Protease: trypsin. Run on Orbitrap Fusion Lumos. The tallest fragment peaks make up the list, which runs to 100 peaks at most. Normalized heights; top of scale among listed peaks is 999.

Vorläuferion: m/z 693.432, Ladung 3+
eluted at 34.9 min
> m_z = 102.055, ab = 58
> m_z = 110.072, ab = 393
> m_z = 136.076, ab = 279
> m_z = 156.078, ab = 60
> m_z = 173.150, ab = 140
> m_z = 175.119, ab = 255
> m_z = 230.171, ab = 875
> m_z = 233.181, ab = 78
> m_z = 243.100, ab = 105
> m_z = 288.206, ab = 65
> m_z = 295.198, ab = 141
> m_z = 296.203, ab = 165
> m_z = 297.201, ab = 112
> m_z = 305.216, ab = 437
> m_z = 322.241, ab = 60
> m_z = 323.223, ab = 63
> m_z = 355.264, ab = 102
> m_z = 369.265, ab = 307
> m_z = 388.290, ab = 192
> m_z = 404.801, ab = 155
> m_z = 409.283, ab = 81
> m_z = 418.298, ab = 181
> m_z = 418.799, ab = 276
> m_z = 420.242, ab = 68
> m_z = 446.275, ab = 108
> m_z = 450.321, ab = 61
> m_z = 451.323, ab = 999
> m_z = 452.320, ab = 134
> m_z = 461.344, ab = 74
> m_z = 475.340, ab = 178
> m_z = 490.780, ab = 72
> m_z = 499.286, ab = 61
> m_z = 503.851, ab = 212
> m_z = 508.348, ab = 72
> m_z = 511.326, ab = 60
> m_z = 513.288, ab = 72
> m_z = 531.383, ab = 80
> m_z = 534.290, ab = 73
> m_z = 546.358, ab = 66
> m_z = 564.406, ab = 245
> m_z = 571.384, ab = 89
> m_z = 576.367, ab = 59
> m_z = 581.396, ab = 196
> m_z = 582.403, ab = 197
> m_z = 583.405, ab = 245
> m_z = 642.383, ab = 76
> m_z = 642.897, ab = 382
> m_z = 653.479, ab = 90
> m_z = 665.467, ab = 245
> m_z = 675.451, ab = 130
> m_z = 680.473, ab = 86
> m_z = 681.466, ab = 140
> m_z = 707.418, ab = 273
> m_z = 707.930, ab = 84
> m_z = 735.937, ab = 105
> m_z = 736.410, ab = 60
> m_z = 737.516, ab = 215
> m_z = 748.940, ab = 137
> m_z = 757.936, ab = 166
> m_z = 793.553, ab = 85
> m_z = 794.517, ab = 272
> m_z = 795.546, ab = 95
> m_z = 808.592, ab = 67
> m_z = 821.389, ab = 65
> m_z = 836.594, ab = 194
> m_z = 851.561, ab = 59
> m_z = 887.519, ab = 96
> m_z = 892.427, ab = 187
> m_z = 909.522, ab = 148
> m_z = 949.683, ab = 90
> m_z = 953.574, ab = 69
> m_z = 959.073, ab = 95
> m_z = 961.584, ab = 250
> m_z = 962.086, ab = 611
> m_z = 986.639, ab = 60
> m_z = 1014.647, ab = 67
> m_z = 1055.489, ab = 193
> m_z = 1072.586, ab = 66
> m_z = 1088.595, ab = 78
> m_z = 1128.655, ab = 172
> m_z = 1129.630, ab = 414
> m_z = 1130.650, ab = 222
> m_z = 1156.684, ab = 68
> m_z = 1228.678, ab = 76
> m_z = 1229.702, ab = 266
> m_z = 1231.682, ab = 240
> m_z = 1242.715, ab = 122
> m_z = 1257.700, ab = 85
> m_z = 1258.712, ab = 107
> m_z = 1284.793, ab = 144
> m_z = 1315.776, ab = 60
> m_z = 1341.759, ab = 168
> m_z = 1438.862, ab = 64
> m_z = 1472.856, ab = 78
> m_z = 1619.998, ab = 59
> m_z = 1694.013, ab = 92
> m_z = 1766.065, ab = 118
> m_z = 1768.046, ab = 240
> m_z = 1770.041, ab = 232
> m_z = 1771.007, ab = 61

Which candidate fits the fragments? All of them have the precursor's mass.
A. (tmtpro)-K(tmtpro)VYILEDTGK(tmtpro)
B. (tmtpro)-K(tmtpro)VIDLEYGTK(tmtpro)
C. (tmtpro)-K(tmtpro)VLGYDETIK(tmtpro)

C fits best. Ion matches (b and y): 8 for A, 9 for B and 17 for C.

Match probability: 0.99
Peak annotations:
ion	m/z
y1	451.323
cleaved tag	305.216
b6++	642.897
b1++	369.265
imm. Y	136.076
b2++	418.799
b7++	707.418
y2	564.406
b1	737.516
b4++	503.851
b2	836.594
b3++	475.340
y9	1341.759
b8++	757.936
y5	909.522
b6	1284.793
b8-H2O++	748.940
y8	1242.715
b3	949.683
a2	808.592
y6	1072.586
b5-H2O++	576.367
imm. E	102.055